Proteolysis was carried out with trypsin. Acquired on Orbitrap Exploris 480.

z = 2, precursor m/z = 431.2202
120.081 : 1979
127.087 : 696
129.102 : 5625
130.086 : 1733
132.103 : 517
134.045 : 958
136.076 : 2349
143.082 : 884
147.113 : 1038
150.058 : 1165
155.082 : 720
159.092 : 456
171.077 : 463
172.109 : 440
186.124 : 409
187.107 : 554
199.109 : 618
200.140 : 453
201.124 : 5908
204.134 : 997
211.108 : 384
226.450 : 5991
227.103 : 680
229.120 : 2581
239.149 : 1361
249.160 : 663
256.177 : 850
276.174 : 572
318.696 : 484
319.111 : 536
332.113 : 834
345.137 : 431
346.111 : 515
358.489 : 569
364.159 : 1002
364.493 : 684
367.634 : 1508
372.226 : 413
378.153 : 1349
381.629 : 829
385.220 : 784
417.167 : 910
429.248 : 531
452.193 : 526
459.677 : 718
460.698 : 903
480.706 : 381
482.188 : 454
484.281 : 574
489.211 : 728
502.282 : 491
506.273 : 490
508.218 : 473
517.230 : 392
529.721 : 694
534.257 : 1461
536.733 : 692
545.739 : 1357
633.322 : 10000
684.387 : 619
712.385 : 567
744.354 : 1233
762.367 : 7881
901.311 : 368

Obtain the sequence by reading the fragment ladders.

The precursor at m/z 431.2202 with charge 2+ has a neutral mass of 860.426 Da.

y series from the C-terminal end, starting value H2O + H+ (19.018):
y1 150.058: +131.040 = M
y3 378.153: +228.095 = tentatively D + L/I, or E + V, or M + P, or N + N, order unknown
y4 534.257: +156.104 = R
y5 633.322: +99.065 = V
y6 762.367: +129.045 = E
Final y -> MH+: 99.07 = V

From the N-terminus, the b series, with one proton (1.007) as its origin:
b2 229.120: +228.113 = tentatively D + L/I, or E + V, or M + P, order unknown
b4 484.281: +255.161 = tentatively R + V, order unknown
b6 712.385: +228.104 = tentatively D + L/I, or E + V, or M + P, or N + N, order unknown
The last b ion falls 131.04 short of MH+ minus water, which corresponds to M

That gives VEVR[228.104 Da]M; these steps do not settle the rest.

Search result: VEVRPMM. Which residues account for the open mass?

228.104 = PM (calculated 228.093)
Total: 860.425 Da calculated, 860.426 Da from the precursor.

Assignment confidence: 0.98
Identified fragments: 150.058 [y1], 201.124 [a2], 211.108 [b2-H2O], 229.120 [b2], 256.177 [int(VR)], 378.153 [y3], 385.220 [int(EVR)], 484.281 [b4], 517.230 [y4-NH3], 534.257 [y4], 633.322 [y5], 684.387 [a6], 712.385 [b6], 744.354 [y6-H2O], 762.367 [y6]